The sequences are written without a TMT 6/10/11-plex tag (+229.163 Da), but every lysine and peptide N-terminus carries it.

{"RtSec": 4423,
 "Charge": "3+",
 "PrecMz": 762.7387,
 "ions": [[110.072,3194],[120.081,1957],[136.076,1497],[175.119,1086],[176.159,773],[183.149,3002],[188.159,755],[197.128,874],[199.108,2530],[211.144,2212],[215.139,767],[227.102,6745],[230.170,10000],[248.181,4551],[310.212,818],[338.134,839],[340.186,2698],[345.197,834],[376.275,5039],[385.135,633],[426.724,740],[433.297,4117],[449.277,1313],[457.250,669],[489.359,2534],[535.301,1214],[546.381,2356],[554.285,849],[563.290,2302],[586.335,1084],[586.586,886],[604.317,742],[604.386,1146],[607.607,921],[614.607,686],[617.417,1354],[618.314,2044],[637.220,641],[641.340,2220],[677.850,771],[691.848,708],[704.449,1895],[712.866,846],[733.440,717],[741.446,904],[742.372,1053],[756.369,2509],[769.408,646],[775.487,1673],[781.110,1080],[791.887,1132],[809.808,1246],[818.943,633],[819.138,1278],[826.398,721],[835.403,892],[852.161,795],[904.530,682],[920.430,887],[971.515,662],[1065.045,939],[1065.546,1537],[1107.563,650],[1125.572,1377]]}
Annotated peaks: 376.28 y1 +K, 433.30 y2 +G, 546.38 y3 +L, 617.42 y4 +A, 704.45 y5 +S, 775.49 y6 +A, 904.53 y7 +E, 971.52 y16 2+, 345.20 b1 +D, 1107.56 b8, 554.29 b8 2+, 618.31 b9 2+ +Q, 691.85 b10 2+ +F, 756.37 b11 2+ +E, 791.89 b12 2+ +A, 835.40 b13 2+ +S, 920.43 b6-NH3, 826.40 b13-H2O 2+, 120.08 imm(F), 136.08 imm(Y), 230.17 whole tag
Interpretation: DSGREYVAQFEASALGK
Assignment confidence: secure
Modified residues: only the fixed ones; Chemical formula: C95[13C]8H162N24[15N]2O32; Monoisotopic mass: 2285.2058 Da; Precursor error: -5.0 ppm; Backbone bonds with an ion: 10 of 16; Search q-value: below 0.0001; Observed mass: 2285.194 Da; Stretches of unproven order: S2-A8

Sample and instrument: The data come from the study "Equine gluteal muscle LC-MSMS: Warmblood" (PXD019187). Sample from Equus caballus. Sample details: strain: Warmblood; material: gluteus medius muscle; mixed groups: myofibrillar myopathy and control horses in one TMT10 set; extract: RIPA buffer protein extract, tryptic peptides. Proteins were digested with trypsin. Recorded on Q Exactive HF.